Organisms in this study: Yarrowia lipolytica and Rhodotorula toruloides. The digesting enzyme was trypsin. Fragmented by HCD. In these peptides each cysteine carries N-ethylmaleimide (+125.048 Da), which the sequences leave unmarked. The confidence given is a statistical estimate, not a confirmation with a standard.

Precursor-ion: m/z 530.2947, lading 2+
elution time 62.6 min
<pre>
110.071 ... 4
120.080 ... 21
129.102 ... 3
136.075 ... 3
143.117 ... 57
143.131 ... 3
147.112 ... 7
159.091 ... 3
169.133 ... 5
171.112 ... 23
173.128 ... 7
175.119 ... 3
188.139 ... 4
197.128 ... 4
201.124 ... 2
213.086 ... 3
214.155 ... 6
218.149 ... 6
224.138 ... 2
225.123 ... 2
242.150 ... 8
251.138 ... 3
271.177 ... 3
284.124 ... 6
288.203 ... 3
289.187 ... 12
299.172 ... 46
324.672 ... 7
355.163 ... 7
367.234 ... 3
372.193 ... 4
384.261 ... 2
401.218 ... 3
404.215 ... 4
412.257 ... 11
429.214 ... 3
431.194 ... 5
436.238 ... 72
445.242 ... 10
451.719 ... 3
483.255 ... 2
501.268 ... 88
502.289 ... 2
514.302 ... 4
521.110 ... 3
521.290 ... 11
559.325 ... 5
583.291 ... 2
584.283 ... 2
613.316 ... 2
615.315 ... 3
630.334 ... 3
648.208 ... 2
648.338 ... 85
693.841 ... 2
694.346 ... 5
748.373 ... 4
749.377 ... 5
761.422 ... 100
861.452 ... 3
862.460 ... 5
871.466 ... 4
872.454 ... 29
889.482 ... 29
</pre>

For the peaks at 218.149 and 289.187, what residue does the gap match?
For a gap of 71.038, the match is alanine (A), with residue mass 71.037.

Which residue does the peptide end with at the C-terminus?
The residue is lysine (K).

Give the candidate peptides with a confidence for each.
#1 GLQLFPDAAK, probability 99%

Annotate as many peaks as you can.
| m/z | ion |
|---|---|
| 120.08 | immonium F |
| 129.10 | y1-18 |
| 143.12 | a2 |
| 147.11 | y1 |
| 171.11 | b2 |
| 201.12 | y2-17 |
| 213.09 | internal PD |
| 214.16 | internal LQ-28 |
| 218.15 | y2 |
| 242.15 | internal LQ |
| 251.14 | y5^2+ |
| 271.18 | a3 |
| 284.12 | internal PDA |
| 289.19 | y3 |
| 299.17 | b3 |
| 324.67 | y6^2+ |
| 355.16 | internal PDAA |
| 384.26 | a4 |
| 404.22 | y4 |
| 412.26 | b4 |
| 431.19 | internal FPDA |
| 436.24 | y8-18^2+ |
| 445.24 | y8^2+ |
| 483.26 | y5-18 |
| 501.27 | y5 |
| 521.29 | precursor-18^2+ |
| 559.33 | b5 |
| 630.33 | y6-18 |
| 648.34 | y6 |
| 761.42 | y7 |
| 871.47 | y8-18 |
| 872.45 | y8-17 |
| 889.48 | y8 |

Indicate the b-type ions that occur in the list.
b2, b3, b4 and b5.

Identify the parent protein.
RHTO0S03e10286g1_1 (RHTO0S_03e10286g, A0A061AN06, Rhodotorula toruloides), residues 153 to 162 (shared; other genes: 3).

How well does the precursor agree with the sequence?
Against the calculated m/z of 530.2953, the error is -1.1 ppm.

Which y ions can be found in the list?
y1, y2, y3, y4, y5, y6, y7 and y8.